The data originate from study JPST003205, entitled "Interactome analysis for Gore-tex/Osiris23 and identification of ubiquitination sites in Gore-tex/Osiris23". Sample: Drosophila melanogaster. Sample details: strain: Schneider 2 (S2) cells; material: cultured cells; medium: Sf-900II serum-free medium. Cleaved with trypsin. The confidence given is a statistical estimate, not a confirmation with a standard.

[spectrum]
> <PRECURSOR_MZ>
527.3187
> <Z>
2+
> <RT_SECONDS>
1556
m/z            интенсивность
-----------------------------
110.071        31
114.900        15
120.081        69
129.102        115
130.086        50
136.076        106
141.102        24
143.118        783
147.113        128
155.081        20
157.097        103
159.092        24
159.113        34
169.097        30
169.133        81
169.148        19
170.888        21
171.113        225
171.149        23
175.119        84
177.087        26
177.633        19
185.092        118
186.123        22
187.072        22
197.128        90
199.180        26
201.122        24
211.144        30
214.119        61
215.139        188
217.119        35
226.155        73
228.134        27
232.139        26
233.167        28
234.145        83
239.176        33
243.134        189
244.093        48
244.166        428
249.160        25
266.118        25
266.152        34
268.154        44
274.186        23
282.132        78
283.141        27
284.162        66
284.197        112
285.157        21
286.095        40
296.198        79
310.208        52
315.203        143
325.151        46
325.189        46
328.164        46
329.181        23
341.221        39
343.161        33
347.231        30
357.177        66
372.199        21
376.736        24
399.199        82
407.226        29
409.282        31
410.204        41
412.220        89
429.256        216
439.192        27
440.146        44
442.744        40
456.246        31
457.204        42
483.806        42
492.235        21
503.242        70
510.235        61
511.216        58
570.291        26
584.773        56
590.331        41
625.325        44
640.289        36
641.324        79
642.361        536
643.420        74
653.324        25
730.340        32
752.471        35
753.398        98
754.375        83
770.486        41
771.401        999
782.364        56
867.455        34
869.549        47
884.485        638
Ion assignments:
y1 147.113
y2 234.145
y3 347.231
y7 770.486
y8 869.549
y9^2 483.806
b2 185.092
b3 284.162
b4 412.220
y1-H2O 129.102
y1-NH3 130.086
y2-NH3 217.119
y7-H2O 752.471
y7-H2O^2 376.736
b3-H2O 266.152
b6-H2O 590.331
a2 157.097
Ranking: {"SPVQPVVISK": "strong, 90%"}
Bond coverage: 7 of 9
Stretches of unproven order: P5-V7